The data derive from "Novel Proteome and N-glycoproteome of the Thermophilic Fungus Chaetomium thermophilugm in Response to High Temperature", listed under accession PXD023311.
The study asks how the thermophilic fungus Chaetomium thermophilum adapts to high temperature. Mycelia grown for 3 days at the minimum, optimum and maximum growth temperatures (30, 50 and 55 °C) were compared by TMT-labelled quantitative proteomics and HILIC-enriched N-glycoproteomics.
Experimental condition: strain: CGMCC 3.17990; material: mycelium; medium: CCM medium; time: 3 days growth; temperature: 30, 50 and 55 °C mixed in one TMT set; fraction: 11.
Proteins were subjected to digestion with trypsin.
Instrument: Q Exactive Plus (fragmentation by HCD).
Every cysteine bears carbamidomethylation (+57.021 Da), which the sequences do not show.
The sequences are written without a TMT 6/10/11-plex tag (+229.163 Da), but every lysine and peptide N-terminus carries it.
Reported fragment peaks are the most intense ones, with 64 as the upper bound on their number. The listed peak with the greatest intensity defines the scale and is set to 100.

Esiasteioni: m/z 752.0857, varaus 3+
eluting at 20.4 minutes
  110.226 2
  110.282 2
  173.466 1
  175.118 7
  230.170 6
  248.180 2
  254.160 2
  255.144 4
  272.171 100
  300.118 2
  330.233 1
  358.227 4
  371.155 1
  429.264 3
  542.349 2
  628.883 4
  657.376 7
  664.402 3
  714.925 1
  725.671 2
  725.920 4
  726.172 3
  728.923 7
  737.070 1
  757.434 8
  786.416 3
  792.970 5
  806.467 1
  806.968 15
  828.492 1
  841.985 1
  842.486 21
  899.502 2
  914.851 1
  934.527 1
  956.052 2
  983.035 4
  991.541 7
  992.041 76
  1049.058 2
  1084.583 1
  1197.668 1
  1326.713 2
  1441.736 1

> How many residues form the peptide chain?
It contains 17 residues.

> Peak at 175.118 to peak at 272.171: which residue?
Observed difference: 97.053. Matching residue: proline (P). Residue mass: 97.053.

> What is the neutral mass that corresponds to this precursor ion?
First m/z − 1.00728, then × 3: 2253.235 Da.

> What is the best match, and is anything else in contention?
QAIDELKAEGVAPSDPR (0.99)

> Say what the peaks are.
* 175.118 = y1
* 230.170 = tag ion
* 254.160 = y2-H2O
* 255.144 = y2-NH3
* 272.171 = y2
* 300.118 = PSD internal
* 330.233 = a1
* 358.227 = b1
* 371.155 = APSD internal
* 429.264 = b2
* 542.349 = b3
* 628.883 = b7 2+
* 657.376 = b4
* 664.402 = b8 2+
* 725.920 = y12-H2O 2+
* 728.923 = b9 2+
* 757.434 = b10 2+
* 786.416 = b5
* 806.968 = b11 2+
* 842.486 = b12 2+
* 899.502 = b6
* 934.527 = b14 2+
* 983.035 = b15-H2O 2+
* 992.041 = b15 2+

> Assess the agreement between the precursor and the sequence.
The deviation from the calculated m/z of 752.0863 is -0.8 ppm.